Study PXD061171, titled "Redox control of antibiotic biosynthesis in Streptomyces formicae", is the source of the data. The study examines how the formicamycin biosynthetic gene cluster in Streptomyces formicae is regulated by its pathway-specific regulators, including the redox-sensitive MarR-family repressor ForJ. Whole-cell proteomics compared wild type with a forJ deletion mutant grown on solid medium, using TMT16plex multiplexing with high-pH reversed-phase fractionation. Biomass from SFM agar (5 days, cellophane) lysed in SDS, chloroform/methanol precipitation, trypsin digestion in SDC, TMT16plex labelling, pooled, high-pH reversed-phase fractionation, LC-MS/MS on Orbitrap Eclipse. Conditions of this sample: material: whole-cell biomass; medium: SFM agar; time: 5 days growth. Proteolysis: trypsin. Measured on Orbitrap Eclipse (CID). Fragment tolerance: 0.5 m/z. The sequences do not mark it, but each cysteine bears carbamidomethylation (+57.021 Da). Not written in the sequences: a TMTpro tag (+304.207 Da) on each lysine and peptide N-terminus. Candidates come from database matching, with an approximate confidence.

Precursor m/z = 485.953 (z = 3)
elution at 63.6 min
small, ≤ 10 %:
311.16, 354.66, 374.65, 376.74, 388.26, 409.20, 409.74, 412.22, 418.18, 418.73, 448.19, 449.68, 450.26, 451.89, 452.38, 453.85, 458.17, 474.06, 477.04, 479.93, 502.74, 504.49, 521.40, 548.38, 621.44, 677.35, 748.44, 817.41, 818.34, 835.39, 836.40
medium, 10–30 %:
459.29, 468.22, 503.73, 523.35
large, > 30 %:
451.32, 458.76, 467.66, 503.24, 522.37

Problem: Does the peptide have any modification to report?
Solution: No.

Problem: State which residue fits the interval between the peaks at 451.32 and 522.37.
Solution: The gap amounts to 71.05; the matching residue is alanine (A) at residue mass 71.04.

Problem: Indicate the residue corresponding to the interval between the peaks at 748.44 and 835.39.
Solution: Observed difference: 86.95. Matching residue: serine (S). Residue mass: 87.03.

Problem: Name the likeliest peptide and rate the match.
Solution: WADASVAK, probability 99%

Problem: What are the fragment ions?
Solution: 374.65 b4^2; 409.20 b5-18^2; 418.18 b5^2; 451.32 y1; 458.76 b6-18^2; 467.66 b6^2; 503.24 b7^2; 522.37 y2; 523.35 y2 13C; 621.44 y3; 748.44 b4; 817.41 b5-18; 818.34 b5-18 13C; 835.39 b5; 836.40 b5 13C